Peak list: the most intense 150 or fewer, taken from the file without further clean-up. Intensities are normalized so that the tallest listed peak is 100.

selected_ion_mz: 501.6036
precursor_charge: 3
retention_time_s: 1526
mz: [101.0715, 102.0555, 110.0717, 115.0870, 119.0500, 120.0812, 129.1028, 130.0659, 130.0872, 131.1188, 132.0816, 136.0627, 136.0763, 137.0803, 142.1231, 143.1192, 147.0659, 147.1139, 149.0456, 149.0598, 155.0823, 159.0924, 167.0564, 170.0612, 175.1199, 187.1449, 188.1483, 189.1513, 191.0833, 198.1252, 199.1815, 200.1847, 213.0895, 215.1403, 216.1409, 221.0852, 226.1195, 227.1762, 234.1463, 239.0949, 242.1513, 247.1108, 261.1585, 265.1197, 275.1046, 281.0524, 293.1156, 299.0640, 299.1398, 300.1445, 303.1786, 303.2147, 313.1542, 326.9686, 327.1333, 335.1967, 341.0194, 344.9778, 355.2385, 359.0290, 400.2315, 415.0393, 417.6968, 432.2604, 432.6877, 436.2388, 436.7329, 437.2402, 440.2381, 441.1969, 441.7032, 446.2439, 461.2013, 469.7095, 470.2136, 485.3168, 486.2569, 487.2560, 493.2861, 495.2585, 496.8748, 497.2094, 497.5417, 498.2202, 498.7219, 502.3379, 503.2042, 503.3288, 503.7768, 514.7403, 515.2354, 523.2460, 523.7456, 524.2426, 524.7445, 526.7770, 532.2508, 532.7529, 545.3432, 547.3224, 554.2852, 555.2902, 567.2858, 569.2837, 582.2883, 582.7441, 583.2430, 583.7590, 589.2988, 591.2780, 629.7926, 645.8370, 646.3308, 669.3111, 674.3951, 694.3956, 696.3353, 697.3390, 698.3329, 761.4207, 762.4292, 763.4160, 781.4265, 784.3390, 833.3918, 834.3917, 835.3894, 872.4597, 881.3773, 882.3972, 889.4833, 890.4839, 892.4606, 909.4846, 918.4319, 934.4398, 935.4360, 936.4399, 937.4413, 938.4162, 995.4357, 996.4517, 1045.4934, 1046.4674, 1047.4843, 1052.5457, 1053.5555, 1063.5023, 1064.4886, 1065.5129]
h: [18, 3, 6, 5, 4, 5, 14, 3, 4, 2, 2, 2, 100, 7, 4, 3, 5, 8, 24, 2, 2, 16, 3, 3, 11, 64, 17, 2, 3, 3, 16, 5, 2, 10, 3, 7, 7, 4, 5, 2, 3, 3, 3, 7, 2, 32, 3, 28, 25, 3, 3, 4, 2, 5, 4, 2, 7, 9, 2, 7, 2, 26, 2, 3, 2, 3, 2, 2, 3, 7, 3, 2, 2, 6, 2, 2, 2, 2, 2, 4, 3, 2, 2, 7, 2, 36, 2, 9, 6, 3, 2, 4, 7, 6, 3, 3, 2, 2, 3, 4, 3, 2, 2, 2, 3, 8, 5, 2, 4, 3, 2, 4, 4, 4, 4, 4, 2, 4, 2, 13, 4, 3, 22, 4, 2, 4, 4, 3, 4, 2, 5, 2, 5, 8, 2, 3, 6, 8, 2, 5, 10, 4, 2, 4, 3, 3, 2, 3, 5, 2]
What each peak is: immonium Q (101.07), immonium E (102.06), immonium H (110.07), y1-18 (129.10), y1-17 (130.09), y1 (147.11), a2 (187.14), a2 isotope (188.15), a2 2nd isotope (189.15), b2 (215.14), y2 (234.15), y3 (335.20), y4 (436.24), y5 (567.29), y7 (833.39), y8 (934.44)
Rank 1: TILIQTHEMTTSK
Confidence: 90%
Formula: C64H111N17O22S; Calculated mass: 1501.7810 Da; Backbone bonds with an ion: 8 of 12; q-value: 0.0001; Protein: Altered inheritance of mitochondria protein 24, mitochondrial (AIM24, P47127); Protein positions: 316-328; Taxon: Saccharomyces cerevisiae; Order not shown by the fragments: T1-I2, L3-Q5, H7-E8

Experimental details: Species sampled: Saccharomyces cerevisiae. Experimental condition: material: mitochondria; genotype: fmp40 deletion; method: Orbitrap Exploris 480, DDA positive mode. The peptides result from digestion with trypsin. The data were collected using HCD fragmentation.